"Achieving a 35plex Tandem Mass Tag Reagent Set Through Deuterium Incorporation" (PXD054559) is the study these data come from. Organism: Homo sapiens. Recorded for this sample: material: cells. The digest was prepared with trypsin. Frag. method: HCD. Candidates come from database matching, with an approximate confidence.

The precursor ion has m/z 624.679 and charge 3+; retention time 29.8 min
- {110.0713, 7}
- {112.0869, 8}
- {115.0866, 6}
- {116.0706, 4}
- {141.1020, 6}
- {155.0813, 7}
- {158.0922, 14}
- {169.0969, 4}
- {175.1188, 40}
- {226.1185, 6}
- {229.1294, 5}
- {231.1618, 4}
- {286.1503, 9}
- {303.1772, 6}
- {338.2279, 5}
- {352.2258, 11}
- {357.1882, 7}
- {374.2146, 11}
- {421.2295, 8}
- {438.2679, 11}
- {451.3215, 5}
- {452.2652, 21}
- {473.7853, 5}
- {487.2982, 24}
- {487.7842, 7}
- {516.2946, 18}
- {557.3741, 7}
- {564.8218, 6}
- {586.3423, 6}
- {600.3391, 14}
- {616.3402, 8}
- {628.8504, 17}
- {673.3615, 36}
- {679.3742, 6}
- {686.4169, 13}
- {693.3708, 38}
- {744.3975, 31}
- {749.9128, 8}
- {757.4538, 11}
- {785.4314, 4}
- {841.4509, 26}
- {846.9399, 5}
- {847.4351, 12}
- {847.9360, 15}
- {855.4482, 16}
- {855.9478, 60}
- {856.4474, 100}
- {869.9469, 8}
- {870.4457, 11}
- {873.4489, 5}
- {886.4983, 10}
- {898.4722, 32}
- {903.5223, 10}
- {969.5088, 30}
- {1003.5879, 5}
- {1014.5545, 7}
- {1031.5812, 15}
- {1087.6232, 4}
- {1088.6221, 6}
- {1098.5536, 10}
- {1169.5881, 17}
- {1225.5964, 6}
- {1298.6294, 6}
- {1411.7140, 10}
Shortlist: {"(+304.21)-RLEAEAGPAGELAGAR": 0.99}
Mods: a TMTpro tag on the N-terminus; Intensity explained: 66%; Bond coverage: 14 of 15; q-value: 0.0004; Protein: Protein FAM83H (FAM83H, Q6ZRV2); Location: 379-394; Measured neutral mass: 1871.015 Da; Stretches of unproven order: G14-A15
Identified fragments:
* 112.09 = Imm-R-NH3
* 141.10 = int. PA-CO
* 155.08 = int. GP
* 158.09 = y1-NH3
* 169.10 = int. PA
* 175.12 = y1
* 226.12 = int. AGP
* 229.13 = y2-NH3
* 231.16 = b1^2
* 286.15 = y3-NH3
* 303.18 = y3
* 352.23 = b3^2
* 357.19 = y4-NH3
* 374.21 = y4
* 421.23 = y9^2
* 452.27 = b5^2
* 487.30 = y5
* 487.78 = b6^2
* 516.29 = b7^2
* 557.37 = b2-NH3
* 564.82 = b8^2
* 600.34 = b9^2
* 616.34 = y6
* 628.85 = b10^2
* 673.36 = y7
* 686.42 = b3-NH3
* 693.37 = b11^2
* 744.40 = y8
* 749.91 = b12^2
* 757.45 = b4-NH3
* 785.43 = b13^2
* 841.45 = y9
* 886.50 = b5-NH3
* 898.47 = y10
* 903.52 = b5
* 969.51 = y11
* 1003.59 = a7
* 1014.55 = b7-NH3
* 1031.58 = b7
* 1098.55 = y12
* 1169.59 = y13
* 1298.63 = y14
* 1411.71 = y15